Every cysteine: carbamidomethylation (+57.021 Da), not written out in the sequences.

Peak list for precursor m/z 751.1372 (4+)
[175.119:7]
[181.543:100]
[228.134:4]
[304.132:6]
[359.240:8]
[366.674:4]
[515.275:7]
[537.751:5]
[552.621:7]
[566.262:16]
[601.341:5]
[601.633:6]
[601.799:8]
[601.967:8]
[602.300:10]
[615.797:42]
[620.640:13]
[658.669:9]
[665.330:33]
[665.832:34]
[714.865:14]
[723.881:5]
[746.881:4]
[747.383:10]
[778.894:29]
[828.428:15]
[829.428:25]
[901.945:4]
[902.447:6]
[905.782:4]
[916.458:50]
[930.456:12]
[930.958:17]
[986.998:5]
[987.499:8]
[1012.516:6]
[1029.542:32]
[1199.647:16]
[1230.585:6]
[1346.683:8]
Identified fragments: 175.119 y1, 359.240 y3, 601.341 y5, 829.428 y7, 916.458 y8, 1029.542 y9, 515.275 y9²⁺, 1199.647 y11, 1346.683 y12, 366.674 b7²⁺, 537.751 b10²⁺, 566.262 b11²⁺, 1230.585 b12, 615.797 b12²⁺, 665.330 b13²⁺, 714.865 b14²⁺, 778.894 b15²⁺, 828.428 b16²⁺, 552.621 b16³⁺, 901.945 b17²⁺, 601.633 b17³⁺, 930.456 b18²⁺, 620.640 b18³⁺, 986.998 b19²⁺, 1012.516 y9-NH3, 746.881 p-NH3⁴⁺, 228.134 LN internal, 304.132 VM(ox)G internal, 601.967 b17³⁺ iso1, 602.300 b17³⁺ iso2, 665.832 b13²⁺ iso1, 902.447 b17²⁺ iso1, 930.958 b18²⁺ iso1, 987.499 b19²⁺ iso1
Suggested sequence: HVDAHATLNDGVVVQVM(ox)GLLSNNNQALR (99%)
Mods: oxidation on M17; Molecular formula: C126H209N41O42S; Monoisotopic mass: 3000.5200 Da; Precursor error: -0.1 ppm; Share of listed intensity explained: 78%; Bond coverage: 16 of 27; Protein match: Ras GTPase-activating protein-binding protein 1 (G3BP1, Q13283); Residues: 79-106; Species: Homo sapiens; Measured neutral mass: 3000.520 Da; Order not shown by the fragments: H1-T7, L8-D10, N24-Q25, A26-L27

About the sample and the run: The sample originates from Homo sapiens. Enzymatic digestion was performed using trypsin. Instrument used: Orbitrap Eclipse.